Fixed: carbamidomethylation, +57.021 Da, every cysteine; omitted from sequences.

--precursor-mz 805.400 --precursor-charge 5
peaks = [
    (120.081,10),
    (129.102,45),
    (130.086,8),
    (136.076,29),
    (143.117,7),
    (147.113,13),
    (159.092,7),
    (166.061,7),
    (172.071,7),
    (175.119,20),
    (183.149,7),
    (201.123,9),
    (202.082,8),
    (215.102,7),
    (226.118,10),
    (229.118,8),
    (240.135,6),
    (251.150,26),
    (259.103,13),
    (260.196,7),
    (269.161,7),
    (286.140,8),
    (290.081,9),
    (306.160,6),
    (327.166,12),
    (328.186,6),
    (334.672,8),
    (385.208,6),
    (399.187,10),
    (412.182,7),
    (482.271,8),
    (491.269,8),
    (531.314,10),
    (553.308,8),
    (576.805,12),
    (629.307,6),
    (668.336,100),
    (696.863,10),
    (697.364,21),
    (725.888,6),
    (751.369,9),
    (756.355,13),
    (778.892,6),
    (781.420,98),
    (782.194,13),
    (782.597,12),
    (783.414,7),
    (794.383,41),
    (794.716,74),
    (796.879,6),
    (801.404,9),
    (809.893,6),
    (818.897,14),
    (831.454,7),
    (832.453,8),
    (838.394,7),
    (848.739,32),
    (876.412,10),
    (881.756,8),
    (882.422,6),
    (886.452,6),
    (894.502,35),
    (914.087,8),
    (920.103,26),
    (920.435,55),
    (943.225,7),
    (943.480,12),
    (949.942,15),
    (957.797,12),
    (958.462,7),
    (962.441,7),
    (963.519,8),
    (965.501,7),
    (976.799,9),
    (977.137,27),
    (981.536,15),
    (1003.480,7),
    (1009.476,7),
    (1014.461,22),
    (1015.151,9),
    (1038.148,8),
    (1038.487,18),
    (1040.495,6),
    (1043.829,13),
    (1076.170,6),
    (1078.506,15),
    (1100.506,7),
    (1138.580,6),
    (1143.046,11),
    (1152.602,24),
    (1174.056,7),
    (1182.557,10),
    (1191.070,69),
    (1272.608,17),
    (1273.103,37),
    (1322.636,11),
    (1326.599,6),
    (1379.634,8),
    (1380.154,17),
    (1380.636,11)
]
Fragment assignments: 175.119 (y(1) +R), 531.314 (y(8)++), 696.863 (y(11)++ +SED), 818.897 (y(13)++ +ED), 876.412 (y(14)++ +D), 949.942 (y(15)++ +F), 1014.461 (y(16)++ +E), 1078.506 (y(17)++ +K), 1191.070 (y(19)++ +PQ), 794.383 (y(19)+++), 1272.608 (y(20)++ +Y), 848.739 (y(20)+++), 881.756 (y(21)+++ +V), 920.103 (y(22)+++ +D), 957.797 (y(23)+++ +I), 976.799 (y(24)+++ +G), 1043.829 (y(26)+++ +SN), 482.271 (b(4)), 553.308 (b(5) +A), 668.336 (b(6) +D), 334.672 (b(6)++), 781.420 (b(7) +L), 894.502 (b(8) +L), 981.536 (b(9) +S), 491.269 (b(9)++), 1152.602 (b(11) +NG), 576.805 (b(11)++), 809.893 (y(13)-H2O++), 1182.557 (y(19)-NH3++), 963.519 (b(9)-H2O), 172.071 (internal NG), 201.123 (internal LS), 202.082 (internal SN), 215.102 (internal DV), 226.118 (internal PQ), 229.118 (internal DL), 259.103 (internal SNG), 286.140 (internal GID), 328.186 (internal IDV), 385.208 (internal GIDV), 120.081 (Imm-F), 136.076 (Imm-Y), 794.716 (y(19)+++ isotope), 920.435 (y(22)+++ isotope), 977.137 (y(24)+++ isotope), 1273.103 (y(20)++ isotope)
Possible sequences:
#1 [Gln->pyro-Glu]-QRITADLLSNGIDVYPQKEFDEDSEDRLVNEKFR, secure, 99%
Elemental formula: C175H272N48O61 | Explained intensity: 66% | Cleavages seen: 20 of 33 | Taxon: Homo sapiens | Neutral mass: 4021.964 Da

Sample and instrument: organism=Homo sapiens. Recorded for this sample: clinical group: histologically normal; time: fetal; material: testis; extract: basic reversed-phase peptide fractionation; method: basic reversed-phase fractionation, LTQ Orbitrap Elite; fraction: 06. Proteins were cut into peptides with trypsin. Spectra were acquired by HCD fragmentation.